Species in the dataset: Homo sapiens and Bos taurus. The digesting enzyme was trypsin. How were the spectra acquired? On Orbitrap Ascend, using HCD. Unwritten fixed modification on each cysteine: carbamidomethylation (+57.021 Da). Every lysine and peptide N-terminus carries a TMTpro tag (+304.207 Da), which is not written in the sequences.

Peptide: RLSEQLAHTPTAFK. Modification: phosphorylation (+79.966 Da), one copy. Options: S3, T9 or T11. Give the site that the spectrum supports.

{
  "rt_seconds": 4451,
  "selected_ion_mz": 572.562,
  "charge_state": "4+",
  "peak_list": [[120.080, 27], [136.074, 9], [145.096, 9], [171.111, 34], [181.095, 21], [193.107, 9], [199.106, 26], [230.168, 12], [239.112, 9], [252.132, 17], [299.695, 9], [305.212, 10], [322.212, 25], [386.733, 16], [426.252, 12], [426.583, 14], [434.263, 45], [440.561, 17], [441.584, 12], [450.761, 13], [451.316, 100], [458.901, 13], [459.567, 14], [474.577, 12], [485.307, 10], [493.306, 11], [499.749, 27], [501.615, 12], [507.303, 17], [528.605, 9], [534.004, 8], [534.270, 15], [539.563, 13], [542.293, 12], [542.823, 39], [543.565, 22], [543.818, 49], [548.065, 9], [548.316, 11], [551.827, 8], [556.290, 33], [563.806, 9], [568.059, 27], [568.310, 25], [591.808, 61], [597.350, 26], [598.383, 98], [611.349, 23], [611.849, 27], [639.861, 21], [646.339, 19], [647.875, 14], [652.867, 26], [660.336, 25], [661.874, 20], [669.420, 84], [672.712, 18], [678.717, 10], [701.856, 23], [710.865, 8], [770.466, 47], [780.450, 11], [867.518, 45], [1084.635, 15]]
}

The modified residue is S3: RLS[Phospho]EQLAHTPTAFK. What is seen for b5 2+ at 499.749, b6 2+ at 556.290 and b7 2+ at 591.808 fits S3 and does not fit T9. With the modification on S3 there is a fit to y5 2+ at 434.263, b7 2+ at 591.808 and y4 at 770.466; with it on T11 there is not.

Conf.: firm, 99%
Ions assigned: 120.080 (imm F), 171.111 (internal TP-CO), 181.095 (internal TP-H2O), 199.106 (internal TP), 239.112 (internal HT), 299.695 (y2 2+), 305.212 (whole tag), 322.212 (b3-H3PO4 2+), 386.733 (b4-H3PO4 2+), 434.263 (y5 2+), 440.561 (b8 3+), 450.761 (b5-H3PO4 2+), 451.316 (y1), 499.749 (b5 2+), 507.303 (b6-H3PO4 2+), 542.823 (b7-H3PO4 2+), 548.065 (precursor-H3PO4 4+), 548.316 (precursor-H3PO4 4+ 13C), 556.290 (b6 2+), 568.059 (precursor-H2O 4+), 568.310 (precursor-NH3 4+), 591.808 (b7 2+), 598.383 (y2), 611.349 (b8-H3PO4 2+), 611.849 (b8-H3PO4 2+ 13C), 660.336 (b8 2+), 661.874 (b9-H3PO4 2+), 669.420 (y3), 701.856 (b9-H2O 2+), 710.865 (b9 2+), 770.466 (y4), 867.518 (y5), 1084.635 (b7-H3PO4)